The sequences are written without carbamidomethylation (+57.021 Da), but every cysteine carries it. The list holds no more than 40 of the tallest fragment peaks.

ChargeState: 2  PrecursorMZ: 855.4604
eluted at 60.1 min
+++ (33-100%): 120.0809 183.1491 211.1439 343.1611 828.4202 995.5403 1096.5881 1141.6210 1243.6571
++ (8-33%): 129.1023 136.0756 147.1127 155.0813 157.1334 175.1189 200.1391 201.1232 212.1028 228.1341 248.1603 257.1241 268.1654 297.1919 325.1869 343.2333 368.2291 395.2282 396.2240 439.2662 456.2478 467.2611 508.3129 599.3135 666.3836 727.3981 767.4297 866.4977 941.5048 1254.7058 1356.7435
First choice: AAGGPLFTEVTSALFTK
Match probability: 99%
Chemical formula: C79H124N18O24
Precursor error: +1.6 ppm
Cleavages seen: 12 of 16
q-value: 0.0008
From protein: Pyruvate flavodoxin/ferredoxin oxidoreductase domain protein (Cthe_2392, A3DI15)
Specificity: one end was not made by the enzyme
Peak assignments: {"120.0809": "imm(F)", "129.1023": "y1-H2O", "147.1127": "y1", "155.0813": "int. GP", "183.1491": "int. PL-CO", "201.1232": "int. VT", "211.1439": "int. PL", "212.1028": "int. GGP", "248.1603": "y2", "257.1241": "b4", "268.1654": "int. GPL", "325.1869": "int. GGPL", "395.2282": "y3", "439.2662": "a6", "467.2611": "b6", "508.3129": "y4", "666.3836": "y6", "727.3981": "y13^2+", "767.4297": "y7", "866.4977": "y8", "995.5403": "y9", "1096.5881": "y10", "1243.6571": "y11", "1356.7435": "y12"}

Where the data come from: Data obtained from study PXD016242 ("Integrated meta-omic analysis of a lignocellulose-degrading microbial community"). Digestion enzyme: trypsin. The spectra come from Q Exactive, and fragmentation was by HCD.